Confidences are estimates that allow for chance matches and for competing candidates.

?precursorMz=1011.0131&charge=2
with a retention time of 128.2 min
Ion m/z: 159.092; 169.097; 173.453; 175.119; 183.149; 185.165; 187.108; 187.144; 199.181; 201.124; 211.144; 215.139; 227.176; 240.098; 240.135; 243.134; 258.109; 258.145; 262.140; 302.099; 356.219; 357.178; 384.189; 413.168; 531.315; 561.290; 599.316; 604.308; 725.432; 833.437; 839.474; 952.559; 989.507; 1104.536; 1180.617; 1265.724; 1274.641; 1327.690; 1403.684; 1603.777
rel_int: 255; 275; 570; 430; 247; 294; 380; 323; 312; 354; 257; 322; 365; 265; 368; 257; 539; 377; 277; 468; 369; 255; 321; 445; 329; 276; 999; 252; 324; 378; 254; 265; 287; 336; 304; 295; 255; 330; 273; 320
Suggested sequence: TSSVYGVFSFLSSQGLVDK (fairly confident, 90%)
Modified residues: none | Calculated mass: 2020.0153 Da | Bond coverage: 5 of 18 | Protein's organism: Fusobacterium nucleatum | Neutral mass: 2020.012 Da
Matched peaks: b(3)-18 258.109, y(8) 833.437, y(12) 1327.690, y(5) 531.315, y(11) 1180.617, y(2) 262.140, b(4)-18 357.178

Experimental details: This one is from Fusobacterium nucleatum subsp. nucleatum ATCC 23726. Conditions of this sample: strain: ATCC 23726; material: cells; genome: NZ_CP028109.1. Digestion of the proteins employed trypsin. Fragmentation: HCD; instrument: Orbitrap Fusion.